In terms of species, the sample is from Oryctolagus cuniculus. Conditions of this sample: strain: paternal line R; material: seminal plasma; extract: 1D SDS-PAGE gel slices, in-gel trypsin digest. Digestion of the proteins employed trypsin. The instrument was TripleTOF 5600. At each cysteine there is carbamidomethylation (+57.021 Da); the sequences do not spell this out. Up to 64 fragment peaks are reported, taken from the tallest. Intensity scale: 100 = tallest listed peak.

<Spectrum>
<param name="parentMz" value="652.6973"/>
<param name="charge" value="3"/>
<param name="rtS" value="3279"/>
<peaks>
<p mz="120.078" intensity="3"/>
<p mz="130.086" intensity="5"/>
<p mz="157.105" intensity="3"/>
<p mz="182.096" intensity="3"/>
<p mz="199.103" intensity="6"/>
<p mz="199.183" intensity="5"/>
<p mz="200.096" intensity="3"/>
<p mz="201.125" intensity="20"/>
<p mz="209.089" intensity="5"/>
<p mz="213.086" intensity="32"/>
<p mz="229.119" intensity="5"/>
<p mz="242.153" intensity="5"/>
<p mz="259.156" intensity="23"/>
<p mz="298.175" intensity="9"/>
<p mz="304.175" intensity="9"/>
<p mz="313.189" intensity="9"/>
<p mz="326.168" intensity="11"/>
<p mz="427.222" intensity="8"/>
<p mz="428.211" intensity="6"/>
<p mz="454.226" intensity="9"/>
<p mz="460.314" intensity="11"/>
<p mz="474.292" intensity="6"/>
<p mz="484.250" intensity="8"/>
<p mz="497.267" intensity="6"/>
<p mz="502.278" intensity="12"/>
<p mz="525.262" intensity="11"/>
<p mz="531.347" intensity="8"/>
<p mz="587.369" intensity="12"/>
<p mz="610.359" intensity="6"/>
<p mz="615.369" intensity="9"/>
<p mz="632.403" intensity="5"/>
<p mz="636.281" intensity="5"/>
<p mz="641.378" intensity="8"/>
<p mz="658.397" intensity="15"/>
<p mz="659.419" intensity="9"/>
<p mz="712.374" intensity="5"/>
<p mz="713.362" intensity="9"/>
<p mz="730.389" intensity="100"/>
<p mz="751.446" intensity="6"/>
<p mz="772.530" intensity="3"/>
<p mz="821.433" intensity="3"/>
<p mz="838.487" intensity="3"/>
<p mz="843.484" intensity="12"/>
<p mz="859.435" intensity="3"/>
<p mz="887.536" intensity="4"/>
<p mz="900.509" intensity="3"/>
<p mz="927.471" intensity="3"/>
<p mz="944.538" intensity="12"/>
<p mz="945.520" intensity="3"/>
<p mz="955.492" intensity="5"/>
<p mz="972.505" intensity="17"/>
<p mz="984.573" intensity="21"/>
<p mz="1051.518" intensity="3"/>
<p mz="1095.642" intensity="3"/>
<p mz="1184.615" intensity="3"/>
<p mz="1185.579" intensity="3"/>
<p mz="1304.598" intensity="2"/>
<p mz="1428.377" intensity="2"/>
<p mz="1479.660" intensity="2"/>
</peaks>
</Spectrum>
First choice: RFPTIDIEPDIQALLSK
Certainty: 99%
PTMs: none
Molecular formula: C89H146N22O27
Calculated mass: 1955.0728 Da
Precursor mass error: -1.4 ppm
Bonds covered: 12 of 16
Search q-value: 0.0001
Fragment matches: {"460.314": "y4+", "531.347": "y5+", "659.419": "y6+", "887.536": "y8+", "984.573": "y9+", "900.509": "y16++", "304.175": "b2+", "502.278": "b4+", "615.369": "b5+", "730.389": "b6+", "843.484": "b7+", "972.505": "b8+", "1184.615": "b10+", "713.362": "b12++", "130.086": "y1-NH3+", "712.374": "b6-H2O+", "955.492": "b8-NH3+", "587.369": "a5+", "201.125": "internal LS", "213.086": "internal PD", "229.119": "internal ID", "313.189": "internal IQA", "427.222": "internal PTID"}